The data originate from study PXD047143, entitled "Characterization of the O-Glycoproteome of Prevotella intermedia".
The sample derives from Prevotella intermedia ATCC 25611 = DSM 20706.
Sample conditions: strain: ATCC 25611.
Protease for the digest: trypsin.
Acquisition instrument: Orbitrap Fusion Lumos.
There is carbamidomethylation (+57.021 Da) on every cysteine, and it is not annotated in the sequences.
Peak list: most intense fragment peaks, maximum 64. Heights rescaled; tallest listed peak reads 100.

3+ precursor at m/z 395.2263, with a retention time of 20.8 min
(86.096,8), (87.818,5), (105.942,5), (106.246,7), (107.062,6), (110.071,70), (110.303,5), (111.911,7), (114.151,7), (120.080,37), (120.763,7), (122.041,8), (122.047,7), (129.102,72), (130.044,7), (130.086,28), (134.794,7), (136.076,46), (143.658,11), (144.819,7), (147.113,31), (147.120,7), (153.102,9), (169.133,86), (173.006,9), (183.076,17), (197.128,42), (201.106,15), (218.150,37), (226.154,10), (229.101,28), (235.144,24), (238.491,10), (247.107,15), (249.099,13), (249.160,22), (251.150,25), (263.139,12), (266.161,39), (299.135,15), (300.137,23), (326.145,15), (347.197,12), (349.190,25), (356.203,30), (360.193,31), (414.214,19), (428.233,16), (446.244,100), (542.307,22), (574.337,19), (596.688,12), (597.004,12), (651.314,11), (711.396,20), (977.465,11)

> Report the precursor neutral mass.
Taking the proton mass 1.00728 off the m/z and then multiplying by 3 gives 1182.657 Da.

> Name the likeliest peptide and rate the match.
PVYLHKPMAK [99%]

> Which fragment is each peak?
86.096 imm. L/I, 110.071 imm. H, 129.102 y1-H2O, 130.086 y1-NH3, 136.076 imm. Y, 147.113 y1, 169.133 a2, 197.128 b2, 201.106 int(PM-CO), 218.150 y2, 226.154 int(KP), 229.101 int(PM), 235.144 int(VY-CO), 251.150 int(LH), 263.139 int(VY), 266.161 int(HK), 300.137 int(PMA), 349.190 y3, 356.203 y6^2, 360.193 b3, 414.214 int(YLH), 428.233 y4-H2O, 446.244 y4, 542.307 int(YLHK), 574.337 y5, 711.396 y6

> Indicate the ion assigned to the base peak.
m/z 446.244 is due to y4, that is, the last 4 residues (PMAK), charge 1+.

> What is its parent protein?
L-asparaginase 2 (CTM50_07170, A0A2D3NBT0), residues 212 to 221; number of other genes with the same peptide: 12.

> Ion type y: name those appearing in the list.
y1, y2, y3, y4, y5 and y6.